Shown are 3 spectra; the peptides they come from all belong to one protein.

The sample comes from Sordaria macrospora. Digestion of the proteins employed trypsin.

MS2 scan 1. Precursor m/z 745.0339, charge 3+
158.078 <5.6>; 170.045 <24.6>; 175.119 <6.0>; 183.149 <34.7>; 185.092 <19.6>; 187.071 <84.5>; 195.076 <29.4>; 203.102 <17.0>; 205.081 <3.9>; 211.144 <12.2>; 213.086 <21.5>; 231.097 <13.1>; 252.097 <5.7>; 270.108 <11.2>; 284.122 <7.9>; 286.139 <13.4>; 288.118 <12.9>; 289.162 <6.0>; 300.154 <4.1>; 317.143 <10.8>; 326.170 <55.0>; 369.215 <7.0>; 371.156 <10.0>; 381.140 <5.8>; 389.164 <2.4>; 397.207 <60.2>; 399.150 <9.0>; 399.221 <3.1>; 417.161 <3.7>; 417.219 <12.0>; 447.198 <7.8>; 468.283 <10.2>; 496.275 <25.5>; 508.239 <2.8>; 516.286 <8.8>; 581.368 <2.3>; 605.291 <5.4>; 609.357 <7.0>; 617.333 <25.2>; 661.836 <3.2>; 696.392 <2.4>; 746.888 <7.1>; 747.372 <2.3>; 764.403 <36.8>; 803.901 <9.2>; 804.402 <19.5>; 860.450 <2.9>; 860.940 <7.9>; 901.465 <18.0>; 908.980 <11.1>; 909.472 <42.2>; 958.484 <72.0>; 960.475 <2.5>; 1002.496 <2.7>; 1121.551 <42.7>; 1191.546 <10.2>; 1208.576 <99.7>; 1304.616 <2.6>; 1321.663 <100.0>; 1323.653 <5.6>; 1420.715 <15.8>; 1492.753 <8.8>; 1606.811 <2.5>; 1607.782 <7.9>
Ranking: {"ETGEPLDAVLSYGHFTVQNR": "firm, 99%"}
Peak labels: 175.119 y1 | 289.162 y2 | 417.219 y3 | 516.286 y4 | 617.333 y5 | 764.403 y6 | 901.465 y7 | 958.484 y8 | 1121.551 y9 | 1208.576 y10 | 1321.663 y11 | 1420.715 y12 | 1606.811 y14 | 803.901 y14++ | 860.450 y15++ | 908.980 y16++ | 231.097 b2 | 288.118 b3 | 417.161 b4 | 747.372 y6-NH3 | 1191.546 y10-NH3 | 1304.616 y11-NH3 | 213.086 b2-H2O | 270.108 b3-H2O | 399.150 b4-H2O | 203.102 a2 | 389.164 a4 | 183.149 int. PL-CO | 187.071 int. GE | 211.144 int. PL | 284.122 int. GEP | 286.139 int. DAV | 300.154 int. LDA | 326.170 int. PLD | 397.207 int. GEPL | 399.221 int. LDAV | 496.275 int. PLDAV | 609.357 int. PLDAVL

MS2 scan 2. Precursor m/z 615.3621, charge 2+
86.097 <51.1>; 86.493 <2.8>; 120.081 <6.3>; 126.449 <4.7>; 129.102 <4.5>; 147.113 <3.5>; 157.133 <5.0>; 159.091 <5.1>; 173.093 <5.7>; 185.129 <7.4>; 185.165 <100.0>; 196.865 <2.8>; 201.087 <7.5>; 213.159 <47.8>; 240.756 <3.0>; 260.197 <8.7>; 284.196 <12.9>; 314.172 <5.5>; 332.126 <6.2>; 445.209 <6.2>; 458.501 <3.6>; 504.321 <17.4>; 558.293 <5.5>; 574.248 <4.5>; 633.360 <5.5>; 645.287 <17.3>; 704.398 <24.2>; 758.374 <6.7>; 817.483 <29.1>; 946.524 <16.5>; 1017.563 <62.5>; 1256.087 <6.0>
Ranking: {"VLAELAEMILK": "firm, 99%"}
Peak labels: 147.113 y1 | 260.197 y2 | 504.321 y4 | 633.360 y5 | 704.398 y6 | 817.483 y7 | 946.524 y8 | 1017.563 y9 | 213.159 b2 | 284.196 b3 | 129.102 y1-H2O | 185.165 a2 | 157.133 int. LA-CO | 173.093 int. AE-CO | 185.129 int. LA | 201.087 int. AE | 314.172 int. LAE | 332.126 int. AEM | 445.209 int. LAEM | 86.097 immonium L/I

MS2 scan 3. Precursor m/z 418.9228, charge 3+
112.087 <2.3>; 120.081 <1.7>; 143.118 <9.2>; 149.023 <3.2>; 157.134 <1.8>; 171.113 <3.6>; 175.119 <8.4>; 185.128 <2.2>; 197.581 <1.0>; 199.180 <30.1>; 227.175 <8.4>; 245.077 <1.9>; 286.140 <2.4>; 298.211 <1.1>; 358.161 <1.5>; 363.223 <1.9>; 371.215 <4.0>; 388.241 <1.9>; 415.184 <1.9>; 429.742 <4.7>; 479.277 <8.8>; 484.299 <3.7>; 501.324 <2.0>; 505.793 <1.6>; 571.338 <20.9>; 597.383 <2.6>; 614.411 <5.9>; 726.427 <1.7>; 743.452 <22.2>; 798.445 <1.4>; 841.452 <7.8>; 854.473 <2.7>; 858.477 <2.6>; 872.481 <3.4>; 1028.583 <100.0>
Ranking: {"LLAVDELLGRR": "firm, 99%"}
Peak labels: 175.119 y1 | 388.241 y3 | 501.324 y4 | 614.411 y5 | 743.452 y6 | 858.477 y7 | 429.742 y7++ | 479.277 y8++ | 1028.583 y9 | 571.338 y10++ | 227.175 b2 | 298.211 b3 | 371.215 y3-NH3 | 484.299 y4-NH3 | 597.383 y5-NH3 | 726.427 y6-NH3 | 363.223 y6-H2O++ | 841.452 y7-NH3 | 505.793 y9-H2O++ | 199.180 a2 | 143.118 int. AV-CO | 157.134 int. LA-CO | 171.113 int. AV | 185.128 int. LA | 245.077 int. DE | 286.140 int. AVD | 358.161 int. DEL | 415.184 int. AVDE | 112.087 immonium R-NH3

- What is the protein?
  NADP-dependent oxidoreductase domain-containing protein (SMACR_03307, A0A8S9A1J7).

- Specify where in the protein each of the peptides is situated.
  VLAELAEMILK (173-183), ETGEPLDAVLSYGHFTVQNR (184-203), LLAVDELLGRR (204-214).

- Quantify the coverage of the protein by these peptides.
  10% of the protein: 42 of 429 residues.